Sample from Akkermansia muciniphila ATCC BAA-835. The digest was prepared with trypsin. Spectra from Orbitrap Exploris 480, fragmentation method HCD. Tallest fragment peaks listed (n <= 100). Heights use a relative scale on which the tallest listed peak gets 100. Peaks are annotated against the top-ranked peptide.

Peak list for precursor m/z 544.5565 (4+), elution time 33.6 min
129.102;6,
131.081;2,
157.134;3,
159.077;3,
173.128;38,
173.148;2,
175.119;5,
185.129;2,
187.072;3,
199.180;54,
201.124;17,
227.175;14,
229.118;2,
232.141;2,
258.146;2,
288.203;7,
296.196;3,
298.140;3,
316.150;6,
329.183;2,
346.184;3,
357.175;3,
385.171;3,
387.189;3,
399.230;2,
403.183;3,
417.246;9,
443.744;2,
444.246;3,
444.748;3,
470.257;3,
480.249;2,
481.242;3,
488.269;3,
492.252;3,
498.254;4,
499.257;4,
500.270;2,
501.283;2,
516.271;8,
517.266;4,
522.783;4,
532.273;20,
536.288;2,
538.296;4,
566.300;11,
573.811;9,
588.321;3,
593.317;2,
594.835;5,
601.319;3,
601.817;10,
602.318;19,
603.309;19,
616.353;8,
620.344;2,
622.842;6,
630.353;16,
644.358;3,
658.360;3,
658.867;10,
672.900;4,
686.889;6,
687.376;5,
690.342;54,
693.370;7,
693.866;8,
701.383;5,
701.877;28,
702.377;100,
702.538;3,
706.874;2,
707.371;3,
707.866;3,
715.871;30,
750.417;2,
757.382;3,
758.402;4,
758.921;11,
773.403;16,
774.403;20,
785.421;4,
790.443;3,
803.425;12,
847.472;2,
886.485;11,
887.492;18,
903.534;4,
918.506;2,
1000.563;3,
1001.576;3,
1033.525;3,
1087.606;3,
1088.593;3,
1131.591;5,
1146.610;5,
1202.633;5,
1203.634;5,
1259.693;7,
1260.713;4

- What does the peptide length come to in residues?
  Peptide length = 20 residues.

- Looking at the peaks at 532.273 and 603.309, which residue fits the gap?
  The two peaks differ by 71.036; this matches alanine (A), residue mass 71.037.

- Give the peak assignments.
  175.119: y1 +R, 288.203: y2 +I, 417.246: y3 +E, 532.273: y4 +D, 603.309: y5 +A, 690.342: y6 +S, 803.425: y7 +L, 522.783: y10^2+ +GAI, 616.353: y17^3+, 329.183: b3 +KAE, 492.252: b4 +Y, 620.344: b5 +K, 790.443: b7 +VA, 903.534: b8 +I, 594.835: b11^2+ +LDG, 1259.693: b12 +A, 630.353: b12^2+, 686.889: b13^2+ +I, 785.421: y7-18, 702.377: b6-17, 357.175: int LDGA, 387.189: int LSAD

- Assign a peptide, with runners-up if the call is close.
  KAEYKVAILDGAILSADEIR
Posterior probability: 99%
Apparently also in the isolation window: LISLDSLLANNKNGR [z=3] - 227.175: b2, 232.141: y2, 346.184: y3, 588.321: y5, 773.403: y7, 886.485: y8